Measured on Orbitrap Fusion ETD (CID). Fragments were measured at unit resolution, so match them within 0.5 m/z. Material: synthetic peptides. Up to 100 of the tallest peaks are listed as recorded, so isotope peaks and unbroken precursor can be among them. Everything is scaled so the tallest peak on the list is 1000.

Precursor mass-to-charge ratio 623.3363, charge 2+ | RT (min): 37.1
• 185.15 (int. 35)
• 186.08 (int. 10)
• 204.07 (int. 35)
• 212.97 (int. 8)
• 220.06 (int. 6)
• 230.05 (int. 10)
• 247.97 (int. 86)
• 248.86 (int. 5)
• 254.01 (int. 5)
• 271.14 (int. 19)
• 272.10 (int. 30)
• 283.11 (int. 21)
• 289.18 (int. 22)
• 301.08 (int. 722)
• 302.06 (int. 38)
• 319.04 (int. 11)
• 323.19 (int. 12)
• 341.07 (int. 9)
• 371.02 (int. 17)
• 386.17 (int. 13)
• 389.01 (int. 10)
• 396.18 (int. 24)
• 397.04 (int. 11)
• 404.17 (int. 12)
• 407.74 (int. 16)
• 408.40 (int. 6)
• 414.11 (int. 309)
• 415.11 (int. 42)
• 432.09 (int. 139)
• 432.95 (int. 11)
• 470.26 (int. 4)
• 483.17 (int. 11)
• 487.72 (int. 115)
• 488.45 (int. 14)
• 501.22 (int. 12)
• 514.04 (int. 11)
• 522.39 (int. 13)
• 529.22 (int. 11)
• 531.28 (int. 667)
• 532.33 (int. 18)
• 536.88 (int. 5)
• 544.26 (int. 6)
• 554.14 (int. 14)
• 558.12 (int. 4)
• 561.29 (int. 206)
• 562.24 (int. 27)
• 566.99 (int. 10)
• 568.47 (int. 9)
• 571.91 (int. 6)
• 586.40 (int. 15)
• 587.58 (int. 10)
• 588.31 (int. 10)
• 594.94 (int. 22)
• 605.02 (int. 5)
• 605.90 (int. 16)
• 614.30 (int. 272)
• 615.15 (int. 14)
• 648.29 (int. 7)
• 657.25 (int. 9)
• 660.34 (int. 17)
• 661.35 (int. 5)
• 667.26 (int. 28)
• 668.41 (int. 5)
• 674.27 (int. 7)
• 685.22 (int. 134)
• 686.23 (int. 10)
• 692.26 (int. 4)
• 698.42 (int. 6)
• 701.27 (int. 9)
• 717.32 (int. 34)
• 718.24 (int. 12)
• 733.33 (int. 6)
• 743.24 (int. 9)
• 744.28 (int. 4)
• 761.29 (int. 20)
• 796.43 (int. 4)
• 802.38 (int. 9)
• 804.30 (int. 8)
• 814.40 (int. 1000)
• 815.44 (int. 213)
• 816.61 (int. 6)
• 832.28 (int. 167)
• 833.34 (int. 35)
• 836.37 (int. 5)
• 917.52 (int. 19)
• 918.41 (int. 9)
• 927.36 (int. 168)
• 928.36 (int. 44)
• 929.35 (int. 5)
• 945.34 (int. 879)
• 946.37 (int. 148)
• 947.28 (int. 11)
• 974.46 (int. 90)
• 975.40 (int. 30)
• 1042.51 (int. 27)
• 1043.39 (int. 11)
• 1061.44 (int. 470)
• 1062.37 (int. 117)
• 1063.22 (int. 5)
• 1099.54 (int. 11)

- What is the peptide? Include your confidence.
  AISC[Carbamidomethyl]PGVFLPGK
Conf.: 99%

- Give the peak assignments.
  185.15 (b2), 204.07 (y2), 272.10 (b3), 283.11 (y3-H2O), 301.08 (y3), 396.18 (y4-H2O), 414.11 (y4 or b4-H2O), 432.09 (b4), 432.95 (b4 isotope), 487.72 (y9++), 531.28 (y10++), 561.29 (y5), 562.24 (y5 isotope), 614.30 (precursor-H2O++), 667.26 (b7-H2O), 668.41 (b7-H2O isotope), 685.22 (b7), 686.23 (b7 isotope), 717.32 (y7), 718.24 (y7 isotope), 814.40 (y8), 815.44 (y8 isotope), 832.28 (b8), 833.34 (b8 isotope), 927.36 (b9-H2O), 928.36 (b9-H2O isotope), 945.34 (b9), 946.37 (b9 isotope), 974.46 (y9), 975.40 (y9 isotope), 1042.51 (b10), 1043.39 (b10 isotope), 1061.44 (y10), 1062.37 (y10 isotope)

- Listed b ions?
  b2, b3, b4, b7, b8, b9 and b10.

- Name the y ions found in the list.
  y2, y3, y5, y7, y8, y9 and y10.

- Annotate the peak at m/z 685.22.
  Identity of m/z 685.22: b7 - the first 7 residues (AISCPGV), charge 1+.